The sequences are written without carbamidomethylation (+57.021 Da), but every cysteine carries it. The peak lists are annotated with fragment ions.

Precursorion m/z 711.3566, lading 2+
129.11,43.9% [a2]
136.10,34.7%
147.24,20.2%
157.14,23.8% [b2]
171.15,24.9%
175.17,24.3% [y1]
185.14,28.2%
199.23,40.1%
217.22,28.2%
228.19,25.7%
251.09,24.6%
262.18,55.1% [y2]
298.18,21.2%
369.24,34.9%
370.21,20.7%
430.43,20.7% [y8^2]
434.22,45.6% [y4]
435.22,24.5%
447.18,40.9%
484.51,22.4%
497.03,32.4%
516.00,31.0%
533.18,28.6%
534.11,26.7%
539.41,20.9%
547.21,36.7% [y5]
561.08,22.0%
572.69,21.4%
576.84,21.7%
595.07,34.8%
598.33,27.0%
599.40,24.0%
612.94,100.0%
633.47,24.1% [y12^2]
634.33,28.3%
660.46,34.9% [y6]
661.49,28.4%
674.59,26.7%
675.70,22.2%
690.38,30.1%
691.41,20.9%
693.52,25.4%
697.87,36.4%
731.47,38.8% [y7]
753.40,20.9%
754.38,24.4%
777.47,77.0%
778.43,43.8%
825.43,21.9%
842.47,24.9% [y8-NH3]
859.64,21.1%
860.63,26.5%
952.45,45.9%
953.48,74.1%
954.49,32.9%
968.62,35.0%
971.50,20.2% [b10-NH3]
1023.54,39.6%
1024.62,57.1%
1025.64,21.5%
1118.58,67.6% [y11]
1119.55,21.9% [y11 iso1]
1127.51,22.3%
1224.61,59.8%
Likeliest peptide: GVFGSDQALLGDSR (very strong, 99%)
Mods: none; Molecular formula: C60H96N18O22; Precursor mass error: +2.8 ppm; Cleavages seen: 9 of 13; Measured neutral mass: 1420.699 Da; Order taken from the database: G1-V2, G4-D6, G11-D12

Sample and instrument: Taxonomy: Arabidopsis thaliana. The study asks how CLE45 peptide signalling through the receptor kinase BAM3 regulates its downstream effector MAKR5 in Arabidopsis vascular development. MAKR5-GFP was immunoprecipitated from wild-type or bam3-2 backgrounds after mock or CLE45 treatment in three experiments (roots, seedlings, VISUAL-assay cotyledons). Interactors and MAKR5 phosphorylation were analysed by LC-MS/MS. Conditions of this sample: treatment: CLE45 peptide; material: seedlings; dose: 20 nM; time: 2 h treatment; extract: anti-GFP immunoprecipitate, MAKR5 gel band 60-100 kDa. Protein digestion was performed with trypsin. Recorded on Orbitrap Fusion. Fragment tolerance: 0.5 m/z.